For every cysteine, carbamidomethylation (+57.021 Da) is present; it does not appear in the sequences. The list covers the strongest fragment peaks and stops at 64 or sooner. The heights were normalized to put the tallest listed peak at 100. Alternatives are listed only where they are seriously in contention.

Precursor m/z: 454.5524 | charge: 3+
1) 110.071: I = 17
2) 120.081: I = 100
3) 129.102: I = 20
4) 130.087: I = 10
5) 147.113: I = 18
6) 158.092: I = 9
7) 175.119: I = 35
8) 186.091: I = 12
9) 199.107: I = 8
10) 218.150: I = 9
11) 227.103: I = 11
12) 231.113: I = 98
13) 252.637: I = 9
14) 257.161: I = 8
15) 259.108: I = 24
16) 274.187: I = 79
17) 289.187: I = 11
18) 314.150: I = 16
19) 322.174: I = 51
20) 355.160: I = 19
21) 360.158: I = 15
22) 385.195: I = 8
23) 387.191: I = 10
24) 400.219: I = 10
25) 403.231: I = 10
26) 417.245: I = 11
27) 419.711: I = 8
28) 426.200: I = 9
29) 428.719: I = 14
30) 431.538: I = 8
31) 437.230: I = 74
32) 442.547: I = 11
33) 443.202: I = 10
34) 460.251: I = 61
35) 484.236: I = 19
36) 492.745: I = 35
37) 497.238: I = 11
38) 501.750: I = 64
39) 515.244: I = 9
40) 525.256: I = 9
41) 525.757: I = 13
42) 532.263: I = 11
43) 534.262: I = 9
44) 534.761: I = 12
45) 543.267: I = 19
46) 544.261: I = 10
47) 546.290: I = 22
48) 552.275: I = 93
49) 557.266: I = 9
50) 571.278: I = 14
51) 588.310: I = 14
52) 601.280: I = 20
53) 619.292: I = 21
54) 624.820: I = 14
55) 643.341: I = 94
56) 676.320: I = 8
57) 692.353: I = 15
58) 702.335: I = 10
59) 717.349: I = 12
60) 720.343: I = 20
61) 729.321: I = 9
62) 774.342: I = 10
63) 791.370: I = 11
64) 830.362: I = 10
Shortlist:
1. [Glu->pyro-Glu]-EFTEREQGEVR (prob. 75%)
2. other (prob. 25%)
Measured neutral mass: 1360.635 Da
Peak assignments: 175.119 [y1] | 274.187 [y2] | 403.231 [y3] | 460.251 [y4] | 588.310 [y5] | 717.349 [y6] | 437.230 [y7++] | 501.750 [y8++] | 552.275 [y9++] | 259.108 [b2] | 360.158 [b3] | 774.342 [b6] | 158.092 [y1-NH3] | 257.161 [y2-NH3] | 571.278 [y5-NH3] | 428.719 [y7-NH3++] | 492.745 [y8-H2O++] | 543.267 [y9-H2O++] | 314.150 [b5-H2O++] | 231.113 [a2] | 120.081 [Imm-F]

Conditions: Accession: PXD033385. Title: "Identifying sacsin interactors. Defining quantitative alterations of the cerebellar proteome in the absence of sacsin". The study's record names Homo sapiens and Mus musculus. The sample: strain: C57BL/6; material: cerebellum; genotype: wild type; extract: whole tissue lysate (8 M urea); method: Orbitrap Exploris 480. The digesting enzyme was trypsin. Tandem mass spectra were obtained by HCD.